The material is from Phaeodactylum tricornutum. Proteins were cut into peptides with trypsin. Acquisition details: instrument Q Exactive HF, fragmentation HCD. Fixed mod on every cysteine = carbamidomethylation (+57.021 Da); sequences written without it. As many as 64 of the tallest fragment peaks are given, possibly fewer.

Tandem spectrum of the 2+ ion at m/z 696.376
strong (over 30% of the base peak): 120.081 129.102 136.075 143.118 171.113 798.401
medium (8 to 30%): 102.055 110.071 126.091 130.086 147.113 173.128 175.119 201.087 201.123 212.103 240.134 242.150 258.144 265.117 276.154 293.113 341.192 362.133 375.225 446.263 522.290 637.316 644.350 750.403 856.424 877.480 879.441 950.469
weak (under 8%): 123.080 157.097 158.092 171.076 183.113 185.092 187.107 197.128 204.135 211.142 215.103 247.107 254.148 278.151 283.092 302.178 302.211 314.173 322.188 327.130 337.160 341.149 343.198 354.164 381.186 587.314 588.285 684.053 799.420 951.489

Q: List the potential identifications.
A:
- VAASLAELDFVEK - 99%

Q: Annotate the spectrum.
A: 102.055 is Imm-E | 120.081 is Imm-F | 129.102 is y1-H2O | 130.086 is y1-NH3 | 143.118 is a2 | 147.113 is y1 | 171.113 is b2 | 242.150 is b3 | 258.144 is y2-H2O | 276.154 is y2 | 314.173 is internal LAE | 343.198 is internal AASL | 375.225 is y3 | 522.290 is y4 | 637.316 is y5 | 750.403 is y6 | 879.441 is y7 | 950.469 is y8